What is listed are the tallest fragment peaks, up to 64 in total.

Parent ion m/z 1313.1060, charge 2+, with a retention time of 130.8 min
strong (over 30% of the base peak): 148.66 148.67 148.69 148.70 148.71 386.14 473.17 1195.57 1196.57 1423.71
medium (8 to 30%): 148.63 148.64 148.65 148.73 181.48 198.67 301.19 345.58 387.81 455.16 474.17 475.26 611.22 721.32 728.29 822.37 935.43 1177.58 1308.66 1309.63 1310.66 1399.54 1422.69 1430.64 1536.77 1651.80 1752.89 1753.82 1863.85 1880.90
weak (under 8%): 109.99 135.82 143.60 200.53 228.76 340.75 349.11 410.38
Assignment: C(+39.99)ELSSSVQTDINLPYLTMDSSGPK
Certainty: 40%
Close rivals: anything else, probability 60%
Fragment ions:
301.19  y3
386.14  b3
455.16  b4-H2O
473.17  b4
475.26  y5
721.32  y7
728.29  b7-H2O
822.37  y8
935.43  y9
1177.58  y11-H2O
1195.57  y11
1196.57  y11 13C
1308.66  y12
1422.69  y13
1430.64  b13

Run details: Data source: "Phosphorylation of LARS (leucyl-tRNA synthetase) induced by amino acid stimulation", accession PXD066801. The sample was taken from Homo sapiens. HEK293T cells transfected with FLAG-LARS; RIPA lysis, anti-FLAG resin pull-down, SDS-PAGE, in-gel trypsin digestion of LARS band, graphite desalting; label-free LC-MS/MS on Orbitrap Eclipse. Experimental condition: strain: HEK293T; material: cells; genotype: overexpression of FLAG-tagged LARS; extract: anti-FLAG affinity purification, in-gel digest of LARS band. The proteins were cleaved with trypsin. Which instrument? Orbitrap Eclipse.